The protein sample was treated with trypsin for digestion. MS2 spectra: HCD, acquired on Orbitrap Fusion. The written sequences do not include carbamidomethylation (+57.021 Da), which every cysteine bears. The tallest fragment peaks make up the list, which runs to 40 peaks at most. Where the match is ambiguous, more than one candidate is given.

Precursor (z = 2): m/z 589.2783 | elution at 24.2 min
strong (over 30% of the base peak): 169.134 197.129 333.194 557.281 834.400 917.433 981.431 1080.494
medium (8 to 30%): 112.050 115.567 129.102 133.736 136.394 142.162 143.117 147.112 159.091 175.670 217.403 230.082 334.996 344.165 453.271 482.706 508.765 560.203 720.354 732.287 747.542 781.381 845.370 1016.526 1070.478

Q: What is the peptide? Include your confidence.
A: PVM(ox)NGGCIWK - 99%

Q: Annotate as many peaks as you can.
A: 129.102 [y1-H2O], 147.112 [y1], 159.091 [immonium W], 169.134 [a2], 197.129 [b2], 333.194 [y2], 344.165 [b3], 482.706 [y8-NH3(2+)], 557.281 [prec-CH4SO(2+)], 720.354 [y6], 732.287 [b7], 834.400 [y7], 845.370 [b8], 917.433 [y8-CH4SO], 981.431 [y8], 1080.494 [y9]

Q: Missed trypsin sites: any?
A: The peptide contains none.

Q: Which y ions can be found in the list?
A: y1, y2, y6, y7, y8 and y9.

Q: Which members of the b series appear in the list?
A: b2, b3, b7 and b8.